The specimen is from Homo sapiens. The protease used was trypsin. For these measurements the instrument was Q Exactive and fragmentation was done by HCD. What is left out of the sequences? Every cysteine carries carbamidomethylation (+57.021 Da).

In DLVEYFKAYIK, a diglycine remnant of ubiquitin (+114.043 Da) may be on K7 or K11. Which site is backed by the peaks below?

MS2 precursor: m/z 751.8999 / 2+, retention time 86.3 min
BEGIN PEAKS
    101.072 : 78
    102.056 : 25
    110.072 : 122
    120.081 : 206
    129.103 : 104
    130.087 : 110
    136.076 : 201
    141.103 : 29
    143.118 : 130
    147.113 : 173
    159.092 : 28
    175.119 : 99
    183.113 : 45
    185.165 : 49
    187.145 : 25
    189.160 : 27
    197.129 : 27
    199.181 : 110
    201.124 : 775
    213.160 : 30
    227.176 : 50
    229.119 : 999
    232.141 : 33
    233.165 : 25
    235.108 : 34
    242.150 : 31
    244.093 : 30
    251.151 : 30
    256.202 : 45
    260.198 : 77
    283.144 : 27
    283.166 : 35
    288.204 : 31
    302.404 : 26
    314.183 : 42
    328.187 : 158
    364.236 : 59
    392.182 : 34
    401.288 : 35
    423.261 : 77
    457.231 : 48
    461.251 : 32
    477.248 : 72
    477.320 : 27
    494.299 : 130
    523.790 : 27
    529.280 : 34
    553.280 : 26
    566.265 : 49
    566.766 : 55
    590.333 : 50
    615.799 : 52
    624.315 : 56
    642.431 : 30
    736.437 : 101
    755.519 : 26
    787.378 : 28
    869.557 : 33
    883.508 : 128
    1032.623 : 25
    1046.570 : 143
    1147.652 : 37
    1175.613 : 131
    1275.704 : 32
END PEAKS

Position of the modification: K7. Written out: DLVEYFK[GG]AYIK. Evidence: y1 at 147.113, y3 at 423.261 and y4 at 494.299. Fits K7. Does not fit K11.

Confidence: 99%
What each peak is: 102.06 E immonium | 120.08 F immonium | 129.10 y1-18 | 130.09 y1-17 | 136.08 Y immonium | 147.11 y1 | 185.17 internal LV-28 | 201.12 a2 | 213.16 internal LV | 229.12 b2 | 235.11 internal AY | 260.20 y2 | 314.18 internal K[GG]A | 328.19 b3 | 392.18 internal VEY | 423.26 y3 | 457.23 b4 | 461.25 internal FK[GG]A | 477.25 internal K[GG]AY | 494.30 y4 | 523.79 y7(2+) | 553.28 internal YFK[GG] | 590.33 internal K[GG]AYI | 624.32 internal YFK[GG]A | 736.44 y5 | 883.51 y6 | 1046.57 y7 | 1175.61 y8